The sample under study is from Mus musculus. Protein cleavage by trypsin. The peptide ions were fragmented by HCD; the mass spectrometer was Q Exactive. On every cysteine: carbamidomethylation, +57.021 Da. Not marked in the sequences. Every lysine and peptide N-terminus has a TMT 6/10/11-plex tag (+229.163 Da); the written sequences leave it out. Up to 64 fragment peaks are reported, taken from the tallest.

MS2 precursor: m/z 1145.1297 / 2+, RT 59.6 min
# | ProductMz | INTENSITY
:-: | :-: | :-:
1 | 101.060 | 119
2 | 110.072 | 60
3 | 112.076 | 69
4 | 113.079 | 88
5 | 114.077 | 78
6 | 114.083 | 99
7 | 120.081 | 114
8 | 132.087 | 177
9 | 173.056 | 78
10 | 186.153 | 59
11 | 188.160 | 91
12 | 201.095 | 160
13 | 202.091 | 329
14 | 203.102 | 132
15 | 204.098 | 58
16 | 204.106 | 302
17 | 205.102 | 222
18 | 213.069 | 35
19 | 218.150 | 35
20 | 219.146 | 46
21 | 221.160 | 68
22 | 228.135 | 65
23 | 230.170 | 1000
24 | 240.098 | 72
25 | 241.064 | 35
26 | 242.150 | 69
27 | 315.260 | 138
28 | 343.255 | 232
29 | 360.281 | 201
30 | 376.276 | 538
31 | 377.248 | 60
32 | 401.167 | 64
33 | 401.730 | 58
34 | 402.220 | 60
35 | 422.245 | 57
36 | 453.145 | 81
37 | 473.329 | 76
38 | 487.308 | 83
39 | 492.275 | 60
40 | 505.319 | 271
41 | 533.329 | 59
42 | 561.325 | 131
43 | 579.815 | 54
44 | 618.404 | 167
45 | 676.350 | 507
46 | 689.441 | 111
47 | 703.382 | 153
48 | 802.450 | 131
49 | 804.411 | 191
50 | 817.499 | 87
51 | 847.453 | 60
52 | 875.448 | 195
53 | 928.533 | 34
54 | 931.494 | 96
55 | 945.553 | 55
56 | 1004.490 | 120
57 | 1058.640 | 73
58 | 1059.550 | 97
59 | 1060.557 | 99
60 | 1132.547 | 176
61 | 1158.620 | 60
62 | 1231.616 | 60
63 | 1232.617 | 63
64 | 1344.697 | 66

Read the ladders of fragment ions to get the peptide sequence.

Precursor (2+) at m/z 1145.1297: neutral mass 2288.245 Da.

Series: y; read from: C-terminus; start: water plus a proton (19.018):
y1 376.276: +357.258 = K(+229.16)
y2 505.319: +129.043 = E
y3 618.404: +113.085 = L/I
y4 689.441: +71.037 = A
y5 817.499: +128.058 = Q
y6 945.553: +128.054 = Q
y7 1058.640: +113.087 = L/I
Beyond the last y ion, up to the whole peptide (MH+): 1230.61 = an unassigned stretch

b ions read from the N-terminal end; the starting point is a proton (1.007):
b1 343.255: +342.248 = L/I with the terminal +229.16
b 561.325: +218.070 = maybe A + M(+15.99), or M + S; order not shown
b 676.350: +115.025 = D
b 804.411: +128.061 = Q
b 875.448: +71.037 = A
b 1004.490: +129.042 = E
b 1132.547: +128.057 = Q
b 1231.616: +99.069 = V
b 1344.697: +113.081 = L/I

The steps fix L{218.070}DQAEQVLQQALEK, where a mass stands for residues that they leave open. L is written for L/I.

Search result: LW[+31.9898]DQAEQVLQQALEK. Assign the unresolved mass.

218.070 Da is W[+31.9898], whose residues add up to 218.069.
Whole peptide: calculated 2288.242 Da, measured 2288.245.

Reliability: 0.90
Annotation: tag ion at 230.170; a1 at 315.260; b1 at 343.255; y1 at 376.276; y2-18 at 487.308; y2 at 505.319; a2 at 533.329; b2 at 561.325; y3 at 618.404; b3 at 676.350; y4 at 689.441; b4 at 804.411; y5 at 817.499; a5 at 847.453; b5 at 875.448; y6-17 at 928.533; y6 at 945.553; b6 at 1004.490; y7 at 1058.640; b7 at 1132.547; b8 at 1231.616; b8+i at 1232.617; b9 at 1344.697